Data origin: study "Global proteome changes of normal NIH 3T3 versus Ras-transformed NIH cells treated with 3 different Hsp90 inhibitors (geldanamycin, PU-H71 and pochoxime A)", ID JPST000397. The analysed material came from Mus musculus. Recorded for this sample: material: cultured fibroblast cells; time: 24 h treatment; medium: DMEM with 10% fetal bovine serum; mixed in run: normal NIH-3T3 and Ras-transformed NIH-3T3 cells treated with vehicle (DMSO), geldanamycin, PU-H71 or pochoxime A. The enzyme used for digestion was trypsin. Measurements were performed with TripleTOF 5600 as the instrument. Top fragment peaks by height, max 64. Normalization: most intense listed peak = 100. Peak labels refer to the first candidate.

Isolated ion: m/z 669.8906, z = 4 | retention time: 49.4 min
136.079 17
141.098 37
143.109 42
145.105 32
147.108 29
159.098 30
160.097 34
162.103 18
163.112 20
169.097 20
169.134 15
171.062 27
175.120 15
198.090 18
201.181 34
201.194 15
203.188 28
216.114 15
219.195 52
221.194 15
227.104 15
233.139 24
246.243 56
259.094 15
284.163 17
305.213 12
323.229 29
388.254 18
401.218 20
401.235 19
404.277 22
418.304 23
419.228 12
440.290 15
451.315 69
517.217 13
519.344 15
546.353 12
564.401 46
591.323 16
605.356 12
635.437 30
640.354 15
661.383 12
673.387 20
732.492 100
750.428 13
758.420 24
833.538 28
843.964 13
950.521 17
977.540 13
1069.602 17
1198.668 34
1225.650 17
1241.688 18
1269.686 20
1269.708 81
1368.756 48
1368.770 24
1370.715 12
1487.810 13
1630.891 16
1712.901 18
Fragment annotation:
- 451.32: y1
- 564.40: y2
- 635.44: y3
- 732.49: y4
- 833.54: y5
- 1269.69: b9
- 1368.76: b10
- 758.42: b11(2+)
- 1712.90: b13-H2O
- 1241.69: a9
- 419.23: internal FTAV
- 305.21: intact tag
First choice: (itraq8)-SGRPTFFTAVFNTLTPAIK(itraq8), probability 99%
Modified residues: an iTRAQ 8-plex tag on the N-terminus and an iTRAQ 8-plex tag on K19
Formula: C111[13C]14H198N30[15N]2O32
Error: +2.7 ppm
Explained intensity: 27%
Cleavages seen: 8 of 18
Species: Mus musculus
Precursor neutral mass: 2675.533 Da